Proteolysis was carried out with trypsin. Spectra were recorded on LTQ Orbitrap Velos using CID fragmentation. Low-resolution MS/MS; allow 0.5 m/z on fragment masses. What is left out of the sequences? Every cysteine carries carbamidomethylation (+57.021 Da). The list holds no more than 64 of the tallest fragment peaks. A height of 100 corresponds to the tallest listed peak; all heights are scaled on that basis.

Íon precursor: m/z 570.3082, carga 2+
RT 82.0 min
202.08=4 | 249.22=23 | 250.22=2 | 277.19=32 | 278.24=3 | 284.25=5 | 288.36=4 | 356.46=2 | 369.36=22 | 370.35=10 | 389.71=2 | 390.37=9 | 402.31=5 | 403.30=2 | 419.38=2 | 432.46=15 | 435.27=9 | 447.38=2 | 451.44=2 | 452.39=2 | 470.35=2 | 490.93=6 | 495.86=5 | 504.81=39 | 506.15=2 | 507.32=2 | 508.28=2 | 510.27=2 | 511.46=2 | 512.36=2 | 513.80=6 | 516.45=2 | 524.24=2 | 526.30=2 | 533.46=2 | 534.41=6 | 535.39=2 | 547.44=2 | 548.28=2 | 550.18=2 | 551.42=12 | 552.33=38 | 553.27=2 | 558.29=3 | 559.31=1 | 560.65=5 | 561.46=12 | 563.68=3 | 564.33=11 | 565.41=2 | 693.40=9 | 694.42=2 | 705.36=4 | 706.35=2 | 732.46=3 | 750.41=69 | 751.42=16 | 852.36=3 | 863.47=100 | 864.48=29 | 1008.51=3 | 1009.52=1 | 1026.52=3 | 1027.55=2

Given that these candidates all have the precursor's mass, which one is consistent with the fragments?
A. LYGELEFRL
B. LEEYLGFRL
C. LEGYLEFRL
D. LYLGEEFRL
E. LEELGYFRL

LYLGEEFRL, candidate D. Compare the matched b and y ions: 13 for A, 9 for B, 9 for C, 16 for D and 8 for E.

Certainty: 0.99
Ion assignments:
ion	m/z
y2+	288.36
y3+	435.27
y4+	564.33
y5+	693.40
y6+	750.41
y7+	863.47
y7++	432.46
y8+	1026.52
y8++	513.80
b2+	277.19
b3+	390.37
b6+	705.36
b7+	852.36
y6-H2O+	732.46
b5-H2O+	558.29
a2+	249.22
b8++ or y8-H2O++	504.81
precursor-H2O++	561.46
y4+ M+1	565.41
y5+ M+1	694.42
b6+ M+1	706.35
y6+ M+1	751.42
y7+ M+1	864.48
y8+ M+1	1027.55